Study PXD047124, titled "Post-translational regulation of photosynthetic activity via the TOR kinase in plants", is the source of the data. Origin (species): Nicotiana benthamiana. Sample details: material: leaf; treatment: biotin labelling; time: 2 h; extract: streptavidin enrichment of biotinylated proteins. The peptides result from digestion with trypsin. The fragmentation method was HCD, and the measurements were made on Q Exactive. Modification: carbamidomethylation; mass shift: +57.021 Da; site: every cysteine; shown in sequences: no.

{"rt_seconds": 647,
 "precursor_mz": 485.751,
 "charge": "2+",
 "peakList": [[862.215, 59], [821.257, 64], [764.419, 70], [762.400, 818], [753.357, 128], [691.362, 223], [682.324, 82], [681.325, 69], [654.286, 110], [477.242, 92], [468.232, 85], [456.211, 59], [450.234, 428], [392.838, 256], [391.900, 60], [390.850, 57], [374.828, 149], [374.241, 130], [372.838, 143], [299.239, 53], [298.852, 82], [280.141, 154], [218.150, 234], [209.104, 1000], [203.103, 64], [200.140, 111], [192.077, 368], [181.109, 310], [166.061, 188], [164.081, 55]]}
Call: AHASTEGVAK
Est. probability: 0.99
Formula: C40H67N13O15; Calculated mass: 969.4880 Da; Cleavages seen: 6 of 9; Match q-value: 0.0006; Neutral mass: 969.487 Da
Assignments:
mz,ion
218.15,y2
374.24,y4
691.36,y7
762.40,y8
450.23,y9++
209.10,b2
280.14,b3
654.29,b7
753.36,b8
200.14,y2-H2O
181.11,a2
477.24,prec-NH3++